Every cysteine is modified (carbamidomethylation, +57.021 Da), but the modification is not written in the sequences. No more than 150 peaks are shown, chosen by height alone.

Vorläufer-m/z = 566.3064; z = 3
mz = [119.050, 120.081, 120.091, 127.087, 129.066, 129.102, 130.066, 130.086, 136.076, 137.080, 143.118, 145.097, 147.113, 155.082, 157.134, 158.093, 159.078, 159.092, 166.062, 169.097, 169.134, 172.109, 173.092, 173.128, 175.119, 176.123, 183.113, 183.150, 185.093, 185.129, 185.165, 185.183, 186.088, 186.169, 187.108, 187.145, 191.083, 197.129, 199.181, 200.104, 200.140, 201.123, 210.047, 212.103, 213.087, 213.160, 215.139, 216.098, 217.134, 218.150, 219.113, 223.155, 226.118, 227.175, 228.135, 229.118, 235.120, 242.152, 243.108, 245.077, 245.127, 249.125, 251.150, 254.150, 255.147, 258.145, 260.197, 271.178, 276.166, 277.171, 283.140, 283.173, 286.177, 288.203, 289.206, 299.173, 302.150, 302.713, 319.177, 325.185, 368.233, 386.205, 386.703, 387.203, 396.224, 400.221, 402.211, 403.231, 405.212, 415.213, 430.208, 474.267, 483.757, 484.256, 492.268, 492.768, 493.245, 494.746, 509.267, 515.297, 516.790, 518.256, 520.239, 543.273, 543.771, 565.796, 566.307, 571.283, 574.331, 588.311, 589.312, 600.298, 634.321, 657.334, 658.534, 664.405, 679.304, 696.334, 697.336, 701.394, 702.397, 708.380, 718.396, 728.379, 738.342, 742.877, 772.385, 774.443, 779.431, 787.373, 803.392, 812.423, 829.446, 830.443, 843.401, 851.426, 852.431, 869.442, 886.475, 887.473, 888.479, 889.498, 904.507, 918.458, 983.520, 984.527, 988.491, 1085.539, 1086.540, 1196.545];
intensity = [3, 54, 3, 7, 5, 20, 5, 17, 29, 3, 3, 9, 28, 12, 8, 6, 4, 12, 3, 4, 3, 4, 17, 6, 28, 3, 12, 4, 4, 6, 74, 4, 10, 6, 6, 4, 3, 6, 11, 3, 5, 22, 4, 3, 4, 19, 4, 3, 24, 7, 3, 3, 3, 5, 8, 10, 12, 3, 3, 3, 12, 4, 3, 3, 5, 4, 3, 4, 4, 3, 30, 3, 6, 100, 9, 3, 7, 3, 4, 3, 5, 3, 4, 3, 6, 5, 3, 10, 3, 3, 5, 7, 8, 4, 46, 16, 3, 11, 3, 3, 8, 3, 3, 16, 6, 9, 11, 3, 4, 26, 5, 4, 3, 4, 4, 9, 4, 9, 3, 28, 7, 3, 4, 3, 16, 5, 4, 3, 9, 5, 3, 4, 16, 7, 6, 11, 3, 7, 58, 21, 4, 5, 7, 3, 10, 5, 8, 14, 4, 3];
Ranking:
1. LVTALNPHIGYDNAAK	99%
Mods: none
Theoretical neutral mass: 1695.8944 Da
Intensity explained: 28%
Backbone bonds with an ion: 11 of 15
Protein match: Probable fumarate hydratase, mitochondrial (fum-1, O17214)
Precursor neutral mass: 1695.897 Da
Residues whose order the peaks leave open: L1-V2, T3-L5, G10-Y11
Assigned peaks: 147.113 is y1, 218.150 is y2, 145.097 is y3++, 403.231 is y4, 518.256 is y5, 738.342 is y7, 851.426 is y8, 988.491 is y9, 494.746 is y9++, 1085.539 is y10, 543.273 is y10++, 600.298 is y11++, 742.877 is y14++, 213.160 is b2, 129.102 is y1-H2O, 130.086 is y1-NH3, 200.140 is y2-H2O, 201.123 is y2-NH3, 271.178 is y3-H2O, 386.205 is y4-NH3, 185.165 is a2, 566.307 is parent+++, 286.177 is internal-TAL, 299.173 is internal-ALN, 325.185 is internal-LNP, 396.224 is internal-ALNP, 400.221 is internal-TALN, 136.076 is Y immonium, 137.080 is Y immonium M+1, 186.169 is a2 M+1, 543.771 is y10++ M+1, 852.431 is y8 M+1, 1086.540 is y10 M+1

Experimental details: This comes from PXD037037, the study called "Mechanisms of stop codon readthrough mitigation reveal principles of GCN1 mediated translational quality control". Organisms in this study: Caenorhabditis elegans and Homo sapiens. Digestion of the proteins employed trypsin. Setup: Q Exactive HF, HCD.